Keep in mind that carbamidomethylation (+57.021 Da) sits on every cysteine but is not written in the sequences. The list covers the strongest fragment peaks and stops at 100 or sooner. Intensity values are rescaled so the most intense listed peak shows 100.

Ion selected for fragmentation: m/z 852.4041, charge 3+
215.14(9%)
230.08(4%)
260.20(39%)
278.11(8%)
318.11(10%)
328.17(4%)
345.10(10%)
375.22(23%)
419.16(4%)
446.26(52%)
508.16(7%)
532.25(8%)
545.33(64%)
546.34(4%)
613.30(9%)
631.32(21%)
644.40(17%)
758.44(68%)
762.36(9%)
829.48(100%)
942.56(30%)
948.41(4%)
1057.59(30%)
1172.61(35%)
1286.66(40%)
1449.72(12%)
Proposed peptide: LTMADVMGESAYNDDLANVVADLK [very strong]
PTMs: none | Chemical formula: C108H175N27O40S2 | Calculated mass: 2554.1931 Da | Bond coverage: 17 of 23 | From protein: Arginine--tRNA ligase (argS, Q88CU1) | Precursor neutral mass: 2554.190 Da | Order not fixed by the main ion series: L1-T2, M3-D5, G8-E9, S10-A11, L23-K24
Peak labels:
y2: 260.20
y3: 375.22
y4: 446.26
y5: 545.33
y6: 644.40
y7: 758.44
y8: 829.48
y9: 942.56
y10: 1057.59
y11: 1172.61
y12: 1286.66
y13: 1449.72
b2: 215.14
b5: 532.25
b6: 631.32
b7: 762.36
b9: 948.41
b3-H2O: 328.17
b6-H2O: 613.30
internal ND: 230.08
internal YN: 278.11
internal MAD: 318.11
internal NDD: 345.10
internal TMAD: 419.16

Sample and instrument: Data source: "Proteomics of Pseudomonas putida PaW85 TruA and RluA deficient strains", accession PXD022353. The sample comes from Pseudomonas putida KT2440. Recorded for this sample: strain: PaW85 (KT2440 isogenic); material: whole cells; genotype: truA deletion; medium: M9 glucose + casamino acids; time: mid-log phase. The digesting enzyme was trypsin. The data come from LTQ Orbitrap XL.